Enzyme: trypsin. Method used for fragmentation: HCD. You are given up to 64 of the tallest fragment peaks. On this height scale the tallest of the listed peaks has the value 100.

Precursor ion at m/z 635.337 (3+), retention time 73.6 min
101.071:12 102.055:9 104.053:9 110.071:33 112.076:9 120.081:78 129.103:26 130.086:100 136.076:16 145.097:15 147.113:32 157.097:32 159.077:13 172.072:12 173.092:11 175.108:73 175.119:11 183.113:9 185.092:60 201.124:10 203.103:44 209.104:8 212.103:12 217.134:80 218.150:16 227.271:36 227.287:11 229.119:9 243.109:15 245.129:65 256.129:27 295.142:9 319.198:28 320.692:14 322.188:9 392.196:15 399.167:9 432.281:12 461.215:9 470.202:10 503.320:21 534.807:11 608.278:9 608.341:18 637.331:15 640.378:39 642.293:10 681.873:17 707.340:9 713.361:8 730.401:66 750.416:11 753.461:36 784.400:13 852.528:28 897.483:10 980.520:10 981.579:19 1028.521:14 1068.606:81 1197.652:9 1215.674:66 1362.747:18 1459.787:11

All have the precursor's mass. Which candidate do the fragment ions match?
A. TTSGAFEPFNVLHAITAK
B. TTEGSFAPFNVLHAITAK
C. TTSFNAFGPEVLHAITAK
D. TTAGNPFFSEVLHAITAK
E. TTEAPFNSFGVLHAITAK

Candidate D.

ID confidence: 99%
Peak labels:
130.086: y1-NH3
1068.606: y10
217.134: internal PF-CO
120.081: imm F
175.108: a2
1215.674: y11
730.401: y13++
245.129: internal PF
185.092: b2-H2O
203.103: b2
640.378: y6
753.461: y7
110.071: imm H
147.113: y1
852.528: y8
319.198: y3
256.129: b3-H2O
129.103: y1-H2O
503.320: y5
981.579: y9
1362.747: y12
608.341: y11++
681.873: y12++
218.150: y2
243.109: internal AGN
392.196: internal PFF
145.097: internal TA-CO
320.692: y6++
784.400: b15-H2O++
432.281: y4
212.103: internal NP
172.072: internal GN
534.807: y10++
1459.787: y13
173.092: internal TA
201.124: y2-NH3
102.055: imm E
229.119: internal EV
322.188: internal LHA
295.142: internal FF
707.340: internal PFFSEV
1197.652: y11-H2O
209.104: internal HA